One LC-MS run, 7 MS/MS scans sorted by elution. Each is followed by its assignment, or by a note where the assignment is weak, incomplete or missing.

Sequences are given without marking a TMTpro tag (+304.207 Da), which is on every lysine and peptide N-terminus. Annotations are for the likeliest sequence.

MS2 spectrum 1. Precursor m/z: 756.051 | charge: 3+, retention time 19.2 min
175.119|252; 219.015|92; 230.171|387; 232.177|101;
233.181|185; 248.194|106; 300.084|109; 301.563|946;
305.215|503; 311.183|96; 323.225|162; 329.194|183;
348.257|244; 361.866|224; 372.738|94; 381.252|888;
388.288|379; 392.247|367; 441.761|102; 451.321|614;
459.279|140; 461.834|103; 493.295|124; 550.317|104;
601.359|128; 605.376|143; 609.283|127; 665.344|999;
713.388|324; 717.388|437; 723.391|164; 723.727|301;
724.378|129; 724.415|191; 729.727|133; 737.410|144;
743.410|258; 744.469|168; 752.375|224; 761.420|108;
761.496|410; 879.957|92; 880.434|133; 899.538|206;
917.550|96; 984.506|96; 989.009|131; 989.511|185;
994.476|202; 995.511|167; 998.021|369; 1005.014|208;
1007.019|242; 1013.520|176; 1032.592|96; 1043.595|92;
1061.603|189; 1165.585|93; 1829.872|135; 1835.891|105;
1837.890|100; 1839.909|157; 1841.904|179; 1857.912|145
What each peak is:
665.344 b4
381.252 y4²⁺
451.321 y1
305.215 intact tag
761.496 y4
392.247 b1
723.727 parent-H3PO4³⁺ isotope
752.375 b5
994.476 b7
1061.603 y8-H3PO4
744.469 y4-NH3
723.391 parent-H3PO4³⁺
459.279 y6-H3PO4²⁺
880.434 b6
724.378 a5
493.295 b2
550.317 b3
917.550 y6-H3PO4
311.183 internal PGR
372.738 y4-NH3²⁺
Candidates, best first:
  STGDSQNLGSSS(ph)PGRK - 0.90
  STGDSQNLGSS(ph)SPGRK - 0.05
The site of the modification is ambiguous.
Chemical formula: C77[13C]14H155N24[15N]4O36P; Species: Mus musculus

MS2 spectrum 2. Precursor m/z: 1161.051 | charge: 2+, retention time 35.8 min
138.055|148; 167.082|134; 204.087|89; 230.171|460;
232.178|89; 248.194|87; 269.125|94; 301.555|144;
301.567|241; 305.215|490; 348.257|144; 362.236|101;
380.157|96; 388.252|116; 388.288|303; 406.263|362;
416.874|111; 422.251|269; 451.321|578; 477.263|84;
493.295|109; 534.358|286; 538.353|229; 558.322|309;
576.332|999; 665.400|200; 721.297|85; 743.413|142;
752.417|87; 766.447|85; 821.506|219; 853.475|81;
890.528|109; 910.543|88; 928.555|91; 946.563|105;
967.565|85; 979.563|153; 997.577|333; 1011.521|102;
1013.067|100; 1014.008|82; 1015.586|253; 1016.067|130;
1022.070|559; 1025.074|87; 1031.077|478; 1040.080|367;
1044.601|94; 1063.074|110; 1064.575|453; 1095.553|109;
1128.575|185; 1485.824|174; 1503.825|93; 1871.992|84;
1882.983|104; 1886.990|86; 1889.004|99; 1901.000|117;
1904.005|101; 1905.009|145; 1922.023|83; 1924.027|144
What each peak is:
576.332 b3-H3PO4
451.321 y1
305.215 intact tag
1064.575 y8-CH4SO
406.263 b1
665.400 y3-CH4SO
1128.575 y8
1095.553 b7-H3PO4
493.295 b2
928.555 b6-H3PO4
766.447 y4-CH4SO
853.475 y5-CH4SO
Candidates, best first:
  TST(ph)PVRS(ph)PGGSTM(ox)MK - 0.50
  TSTPVRS(ph)PGGS(ph)TM(ox)MK - 0.10
  TSTPVRS(ph)PGGS(ph)TMM(ox)K - 0.10
  TSTPVRS(ph)PGGST(ph)M(ox)MK - 0.10
  something else - 0.20
The site of the modification is ambiguous.
Species: Mus musculus

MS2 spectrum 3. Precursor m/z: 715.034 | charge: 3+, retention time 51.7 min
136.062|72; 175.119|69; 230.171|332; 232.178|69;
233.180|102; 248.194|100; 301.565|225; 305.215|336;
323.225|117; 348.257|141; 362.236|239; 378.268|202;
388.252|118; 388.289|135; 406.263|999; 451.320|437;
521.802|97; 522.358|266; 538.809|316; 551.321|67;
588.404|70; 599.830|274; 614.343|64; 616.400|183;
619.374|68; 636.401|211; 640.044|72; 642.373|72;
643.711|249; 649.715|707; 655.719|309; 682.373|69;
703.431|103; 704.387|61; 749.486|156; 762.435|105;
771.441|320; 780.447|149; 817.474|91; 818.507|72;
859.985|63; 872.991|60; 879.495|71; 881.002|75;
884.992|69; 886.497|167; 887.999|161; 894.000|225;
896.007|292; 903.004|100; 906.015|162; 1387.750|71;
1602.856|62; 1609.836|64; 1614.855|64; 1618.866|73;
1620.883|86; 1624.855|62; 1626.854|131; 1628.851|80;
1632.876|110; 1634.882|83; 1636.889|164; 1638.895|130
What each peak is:
406.263 b1
451.320 y1
305.215 intact tag
522.358 y2
636.401 y3
378.268 a1
616.400 b3
886.497 b6-H3PO4
749.486 y4
703.431 b4
521.802 b7-H3PO4²⁺
817.474 b5
818.507 y5-H3PO4
588.404 a3
682.373 parent-H3PO4³⁺
619.374 y3-NH3
Candidates, best first:
  TPLSNS(ph)RSS(ph)LNAK - 0.70
  TPLSNS(ph)RS(ph)SLNAK - 0.20
  TPLSNSRS(ph)S(ph)LNAK - 0.05
The site of the modification is ambiguous.
Species: Mus musculus

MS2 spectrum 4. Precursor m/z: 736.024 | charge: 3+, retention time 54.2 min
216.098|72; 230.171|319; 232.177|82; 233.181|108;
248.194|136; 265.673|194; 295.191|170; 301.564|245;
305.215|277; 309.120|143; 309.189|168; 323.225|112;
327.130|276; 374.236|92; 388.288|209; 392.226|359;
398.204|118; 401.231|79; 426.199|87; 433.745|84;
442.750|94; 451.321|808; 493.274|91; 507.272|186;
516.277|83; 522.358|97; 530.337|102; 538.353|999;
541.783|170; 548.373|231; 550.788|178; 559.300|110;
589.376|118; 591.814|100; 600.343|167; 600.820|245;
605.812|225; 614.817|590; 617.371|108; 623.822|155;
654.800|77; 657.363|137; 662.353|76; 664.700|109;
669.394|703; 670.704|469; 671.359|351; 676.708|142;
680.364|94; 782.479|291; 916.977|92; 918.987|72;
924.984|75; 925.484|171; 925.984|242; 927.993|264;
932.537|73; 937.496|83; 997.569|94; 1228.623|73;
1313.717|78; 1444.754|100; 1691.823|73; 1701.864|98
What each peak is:
538.353 y2
451.321 y1
669.394 y3
782.479 y4
305.215 intact tag
265.673 b2-H3PO4²⁺
309.189 b3-H3PO4²⁺
617.371 b3-H3PO4
530.337 b2-H3PO4
516.277 b7-H3PO4²⁺
401.231 b5-H3PO4²⁺
Candidates, best first:
  S(ph)RSPSTES(ph)QLMSK - 0.55
  S(ph)RSPST(ph)ESQLMSK - 0.30
  SRS(ph)PSTES(ph)QLMSK - 0.05
The site of the modification is ambiguous.
Species: Mus musculus

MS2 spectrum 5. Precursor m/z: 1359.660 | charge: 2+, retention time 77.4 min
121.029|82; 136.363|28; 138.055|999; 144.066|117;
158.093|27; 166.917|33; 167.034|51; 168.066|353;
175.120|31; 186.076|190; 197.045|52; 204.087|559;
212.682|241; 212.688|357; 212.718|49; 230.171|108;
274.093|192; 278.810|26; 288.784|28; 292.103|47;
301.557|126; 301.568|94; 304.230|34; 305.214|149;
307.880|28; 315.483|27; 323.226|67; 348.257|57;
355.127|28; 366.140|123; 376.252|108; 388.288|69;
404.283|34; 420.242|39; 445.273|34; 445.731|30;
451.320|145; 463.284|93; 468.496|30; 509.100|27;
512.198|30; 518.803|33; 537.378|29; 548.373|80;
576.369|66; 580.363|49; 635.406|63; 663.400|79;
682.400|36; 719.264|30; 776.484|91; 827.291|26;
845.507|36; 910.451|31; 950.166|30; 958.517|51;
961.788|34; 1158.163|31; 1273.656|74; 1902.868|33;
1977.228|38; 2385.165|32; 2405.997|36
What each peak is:
305.214 intact tag
451.320 y1
376.252 b1
463.284 b2
776.484 y4
548.373 a3
663.400 b4
1273.656 y9-H3PO4
576.369 b3
635.406 a4
348.257 a1
958.517 b7-CH4SO
580.363 y2
845.507 y5-H3PO4
445.273 b2-H2O
Candidates, best first:
  ASLSPM(ox)DEPVPDSES(ph)PVEK - 0.90
  ASLSPM(ox)DEPVPDS(ph)ESPVEK - 0.05
The site of the modification is ambiguous.
Chemical formula: C101[13C]14H187N22[15N]4O44PS; Species: Mus musculus

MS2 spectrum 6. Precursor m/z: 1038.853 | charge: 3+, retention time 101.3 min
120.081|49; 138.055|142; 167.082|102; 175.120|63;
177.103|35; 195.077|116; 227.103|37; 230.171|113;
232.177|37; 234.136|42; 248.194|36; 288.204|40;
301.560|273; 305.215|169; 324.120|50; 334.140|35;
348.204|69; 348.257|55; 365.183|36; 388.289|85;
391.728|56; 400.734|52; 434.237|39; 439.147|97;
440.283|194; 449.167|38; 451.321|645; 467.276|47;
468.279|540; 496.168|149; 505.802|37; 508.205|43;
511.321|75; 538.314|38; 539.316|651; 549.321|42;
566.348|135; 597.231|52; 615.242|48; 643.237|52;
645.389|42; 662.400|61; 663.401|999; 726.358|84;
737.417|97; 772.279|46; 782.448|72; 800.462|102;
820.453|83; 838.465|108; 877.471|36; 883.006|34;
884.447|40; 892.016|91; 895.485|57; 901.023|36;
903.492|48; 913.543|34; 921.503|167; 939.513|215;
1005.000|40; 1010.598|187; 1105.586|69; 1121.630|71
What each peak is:
663.401 y3
539.316 b2
451.321 y1
468.279 b1
939.513 b6
440.283 a1
1010.598 y6
305.215 intact tag
921.503 b6-H2O
566.348 y2
838.465 b5
800.462 y4
737.417 b4
820.453 b5-H2O
511.321 a2
782.448 y4-H2O
1121.630 y7-NH3
348.204 internal PLH
1105.586 b8-H3PO4
391.728 y4-H2O²⁺
400.734 y4²⁺
120.081 F immonium
645.389 y3-H2O
549.321 y2-NH3
449.167 internal EDGF
227.103 internal PE
505.802 y6²⁺
334.140 internal GFE
913.543 y5
Candidates, best first:
  YAPTTTPS(ph)PEDGFEVQPLHPDK - 0.98
Chemical formula: C125[13C]14H211N28[15N]4O46P; Species: Mus musculus

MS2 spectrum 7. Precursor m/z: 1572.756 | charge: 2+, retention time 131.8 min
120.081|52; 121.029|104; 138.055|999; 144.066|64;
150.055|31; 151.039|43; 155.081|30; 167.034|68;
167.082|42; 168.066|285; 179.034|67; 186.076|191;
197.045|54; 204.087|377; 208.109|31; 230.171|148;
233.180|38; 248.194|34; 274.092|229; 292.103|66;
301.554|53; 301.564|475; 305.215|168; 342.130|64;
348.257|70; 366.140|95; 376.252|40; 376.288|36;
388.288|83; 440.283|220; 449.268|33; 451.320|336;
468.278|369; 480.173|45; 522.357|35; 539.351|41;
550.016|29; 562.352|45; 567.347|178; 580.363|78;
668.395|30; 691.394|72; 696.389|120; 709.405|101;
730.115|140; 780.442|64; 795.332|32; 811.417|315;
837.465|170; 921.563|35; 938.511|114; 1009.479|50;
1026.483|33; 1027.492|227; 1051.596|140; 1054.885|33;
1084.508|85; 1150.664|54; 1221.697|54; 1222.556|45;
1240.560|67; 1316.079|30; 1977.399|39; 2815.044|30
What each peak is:
468.278 b1
451.320 y1
811.417 b4
1027.492 b6
440.283 a1
567.347 b2
837.465 y5
305.215 intact tag
1051.596 y7
696.389 b3
938.511 y6
709.405 y3
1084.508 b7
580.363 y2
691.394 y3-H2O
1240.560 b9-H3PO4
780.442 y4
342.130 internal PED
1221.697 y9
1150.664 y8
1009.479 b6-H2O
562.352 y2-H2O
539.351 a2
668.395 a3
Candidates, best first:
  YVEDTDGSS(ph)PEDLMAVLTGAEEK - 0.70
  YVEDTDGS(ph)SPEDLMAVLTGAEEK - 0.25
The site of the modification is ambiguous.
Species: Mus musculus

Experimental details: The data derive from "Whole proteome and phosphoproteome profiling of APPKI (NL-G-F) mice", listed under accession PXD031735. The sample analysed here came from Mus musculus. The sample: material: brain. Digested with trypsin. Mass spectrometer: Q Exactive HF. Fragmentation method: HCD.